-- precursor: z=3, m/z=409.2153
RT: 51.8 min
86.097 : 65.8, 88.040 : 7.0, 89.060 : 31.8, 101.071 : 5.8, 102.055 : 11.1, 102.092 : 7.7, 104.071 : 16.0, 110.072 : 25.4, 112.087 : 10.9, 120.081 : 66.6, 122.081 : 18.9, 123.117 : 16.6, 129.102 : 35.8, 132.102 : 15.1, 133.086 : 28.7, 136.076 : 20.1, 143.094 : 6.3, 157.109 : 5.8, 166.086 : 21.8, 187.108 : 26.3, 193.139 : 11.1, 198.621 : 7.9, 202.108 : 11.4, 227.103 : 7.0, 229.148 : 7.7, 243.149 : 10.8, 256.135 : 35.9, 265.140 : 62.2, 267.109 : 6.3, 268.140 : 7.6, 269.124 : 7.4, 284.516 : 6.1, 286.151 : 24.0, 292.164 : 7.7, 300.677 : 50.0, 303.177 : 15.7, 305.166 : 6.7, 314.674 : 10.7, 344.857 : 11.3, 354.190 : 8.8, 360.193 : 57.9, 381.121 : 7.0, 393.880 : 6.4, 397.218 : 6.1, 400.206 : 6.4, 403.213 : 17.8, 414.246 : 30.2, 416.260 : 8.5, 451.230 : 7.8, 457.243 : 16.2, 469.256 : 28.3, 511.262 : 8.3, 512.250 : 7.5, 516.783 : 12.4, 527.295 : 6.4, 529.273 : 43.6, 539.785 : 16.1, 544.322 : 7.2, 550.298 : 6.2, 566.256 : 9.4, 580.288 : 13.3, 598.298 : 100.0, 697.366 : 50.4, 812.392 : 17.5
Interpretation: REKDVERFF, 99%
Elemental formula: C55H84N16O16
Precursor mass error: -0.9 ppm
Explained intensity: 49%
Cleavages seen: 7 of 8
From protein: Serine/arginine-rich splicing factor 5 (SRSF5, Q13243)
Stretches of unproven order: R1-E2
Peaks accounted for: 88.040 -> imm(D), 102.055 -> imm(E), 112.087 -> imm(R-NH3), 120.081 -> imm(F), 166.086 -> y(1), 198.621 -> b(3)-H2O^2, 256.135 -> b(4)-H2O^2, 265.140 -> b(4)^2, 268.140 -> b(2)-H2O, 269.124 -> b(2)-NH3, 286.151 -> b(2), 314.674 -> b(5)^2, 397.218 -> b(3)-NH3, 403.213 -> prec-H2O^3, 414.246 -> b(3), 457.243 -> b(7)^2, 469.256 -> y(3), 511.262 -> b(4)-H2O, 512.250 -> b(4)-NH3, 529.273 -> b(4), 580.288 -> y(4)-H2O, 598.298 -> y(4), 697.366 -> y(5), 812.392 -> y(6)

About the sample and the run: This sample is of Homo sapiens origin. Conditions of this sample: strain: HMy2.C1R transfected with HLA-B*40:02; material: B lymphoblastoid cells; extract: HLA class I-bound peptides (W6/32 immunoaffinity, acid elution). No protease step here; the peptides were measured undigested. Setup: Q Exactive, HCD.